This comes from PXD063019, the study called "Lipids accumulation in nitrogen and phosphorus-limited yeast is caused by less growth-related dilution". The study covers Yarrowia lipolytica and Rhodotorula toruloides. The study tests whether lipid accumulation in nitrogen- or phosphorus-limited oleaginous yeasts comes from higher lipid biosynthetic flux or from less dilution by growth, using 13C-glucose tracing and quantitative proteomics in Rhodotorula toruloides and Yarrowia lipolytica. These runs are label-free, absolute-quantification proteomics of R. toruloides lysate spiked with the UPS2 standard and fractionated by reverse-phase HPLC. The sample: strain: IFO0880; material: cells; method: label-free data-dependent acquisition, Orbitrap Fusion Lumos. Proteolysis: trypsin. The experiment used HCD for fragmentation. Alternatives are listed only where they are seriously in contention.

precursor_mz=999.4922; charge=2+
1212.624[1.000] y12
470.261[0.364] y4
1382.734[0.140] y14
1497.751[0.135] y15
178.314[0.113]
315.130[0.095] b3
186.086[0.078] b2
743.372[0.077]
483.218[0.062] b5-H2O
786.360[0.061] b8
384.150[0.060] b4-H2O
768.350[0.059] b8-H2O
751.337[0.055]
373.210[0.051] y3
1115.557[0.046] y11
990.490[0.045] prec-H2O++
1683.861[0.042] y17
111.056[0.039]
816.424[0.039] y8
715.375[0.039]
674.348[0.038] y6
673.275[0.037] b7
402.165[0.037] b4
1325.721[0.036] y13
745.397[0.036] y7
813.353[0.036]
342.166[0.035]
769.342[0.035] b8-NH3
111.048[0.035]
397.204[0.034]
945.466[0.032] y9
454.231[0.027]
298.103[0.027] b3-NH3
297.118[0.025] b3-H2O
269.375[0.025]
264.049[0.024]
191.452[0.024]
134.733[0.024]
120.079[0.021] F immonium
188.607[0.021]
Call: NAESVDGLPGLEAAGFPPEK (99%)
Calculated mass: 1996.9742 Da
Mass error: -2.2 ppm
Intensity explained: 81%
Order taken from the database: N1-A2, G10-L11, G15-F16, P18-K20